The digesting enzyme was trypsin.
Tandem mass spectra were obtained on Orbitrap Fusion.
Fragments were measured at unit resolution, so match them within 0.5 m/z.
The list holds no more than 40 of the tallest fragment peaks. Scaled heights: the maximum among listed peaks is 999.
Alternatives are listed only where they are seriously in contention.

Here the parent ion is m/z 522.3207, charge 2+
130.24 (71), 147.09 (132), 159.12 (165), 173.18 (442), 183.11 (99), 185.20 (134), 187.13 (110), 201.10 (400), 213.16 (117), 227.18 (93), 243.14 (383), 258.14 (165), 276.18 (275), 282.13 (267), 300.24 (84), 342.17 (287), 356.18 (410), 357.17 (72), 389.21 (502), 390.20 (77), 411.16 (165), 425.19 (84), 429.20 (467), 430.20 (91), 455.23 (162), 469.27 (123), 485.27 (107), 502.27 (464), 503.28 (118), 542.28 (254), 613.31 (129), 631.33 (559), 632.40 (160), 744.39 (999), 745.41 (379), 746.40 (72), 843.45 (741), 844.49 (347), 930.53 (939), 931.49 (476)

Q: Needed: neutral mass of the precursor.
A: In daltons, 1042.627, from (m/z − 1.00728) × 2.

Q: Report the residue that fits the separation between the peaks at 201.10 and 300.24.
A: gap=99.14; residue=valine (V); residue mass=99.07

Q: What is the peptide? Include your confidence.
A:
#1 ISVLEILEK (confidence 0.99)

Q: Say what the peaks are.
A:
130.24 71 y1-NH3
147.09 132 y1
159.12 165 n/a
173.18 442 a2
183.11 99 b2-H2O
185.20 134 n/a
187.13 110 n/a
201.10 400 b2
213.16 117 n/a
227.18 93 n/a
243.14 383 n/a
258.14 165 y2-H2O
276.18 275 y2
282.13 267 b3-H2O
300.24 84 b3
342.17 287 n/a
356.18 410 n/a
357.17 72 n/a
389.21 502 y3
390.20 77 y3 iso1
411.16 165 n/a
425.19 84 n/a
429.20 467 n/a
430.20 91 n/a
455.23 162 n/a
469.27 123 n/a
485.27 107 y4-NH3
502.27 464 y4
503.28 118 y4 iso1
542.28 254 b5
613.31 129 y5-H2O
631.33 559 y5
632.40 160 y5 iso1
744.39 999 y6
745.41 379 y6 iso1
746.40 72 n/a
843.45 741 y7
844.49 347 y7 iso1
930.53 939 y8
931.49 476 y8 iso1

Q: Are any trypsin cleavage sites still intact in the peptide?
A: Zero.

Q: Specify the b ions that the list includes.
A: b2, b3 and b5.

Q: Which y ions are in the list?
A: y1, y2, y3, y4, y5, y6, y7 and y8.

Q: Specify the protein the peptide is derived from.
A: DUF1400 domain-containing protein (Tery_2897, Q110K9), residues 139 to 147.